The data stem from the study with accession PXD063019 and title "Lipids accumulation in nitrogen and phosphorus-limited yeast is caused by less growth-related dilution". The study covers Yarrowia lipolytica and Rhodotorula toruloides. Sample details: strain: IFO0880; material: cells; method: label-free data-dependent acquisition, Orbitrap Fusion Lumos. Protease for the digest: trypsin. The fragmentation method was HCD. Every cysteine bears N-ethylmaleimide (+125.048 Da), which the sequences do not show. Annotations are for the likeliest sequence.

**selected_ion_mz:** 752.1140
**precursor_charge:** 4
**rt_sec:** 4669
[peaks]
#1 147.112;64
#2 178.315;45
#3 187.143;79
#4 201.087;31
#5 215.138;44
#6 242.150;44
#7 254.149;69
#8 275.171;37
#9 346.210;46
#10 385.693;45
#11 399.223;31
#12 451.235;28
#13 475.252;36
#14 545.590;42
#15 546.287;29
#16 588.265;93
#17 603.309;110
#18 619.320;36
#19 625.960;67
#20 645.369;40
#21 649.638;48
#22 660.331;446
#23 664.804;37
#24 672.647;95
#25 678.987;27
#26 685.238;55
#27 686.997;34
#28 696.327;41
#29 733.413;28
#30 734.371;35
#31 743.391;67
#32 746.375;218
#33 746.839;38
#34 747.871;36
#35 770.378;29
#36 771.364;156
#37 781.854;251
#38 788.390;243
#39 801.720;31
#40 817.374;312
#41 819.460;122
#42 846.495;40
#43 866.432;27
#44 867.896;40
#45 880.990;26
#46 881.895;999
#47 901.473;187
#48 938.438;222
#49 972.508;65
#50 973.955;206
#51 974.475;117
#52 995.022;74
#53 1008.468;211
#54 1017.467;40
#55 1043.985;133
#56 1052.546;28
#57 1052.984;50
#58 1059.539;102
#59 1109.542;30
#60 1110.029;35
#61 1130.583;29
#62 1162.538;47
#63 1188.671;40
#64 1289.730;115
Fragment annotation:
- 147.112: y1
- 201.087: int. AE
- 242.150: int. LQ
- 275.171: y2
- 346.210: y3
- 385.693: y8-18^2
- 451.235: y9^2
- 475.252: y4
- 546.287: y5
- 588.265: b15^3
- 603.309: y6
- 625.960: b16^3
- 649.638: b17^3
- 660.331: y7
- 664.804: b11^2
- 770.378: y8-18
- 771.364: y8-17
- 781.854: b13^2
- 788.390: y8
- 801.720: b22^3
- 817.374: b14^2
- 881.895: b15^2
- 901.473: y9
- 938.438: b16^2
- 972.508: y10
- 973.955: b17^2
- 1008.468: b18-18^2
- 1017.467: b18^2
- 1043.985: b19-18^2
- 1052.984: b19^2
- 1059.539: y11
- 1109.542: b20^2
- 1130.583: y12
Top hit: AYSHIRPWDDSYAAELASALQGGAEAQK, 99%
Theoretical neutral mass: 3004.4315 Da
Precursor mass error: -1.5 ppm
Intensity explained: 72%
Backbone bonds with an ion: 16 of 27
Measured neutral mass: 3004.427 Da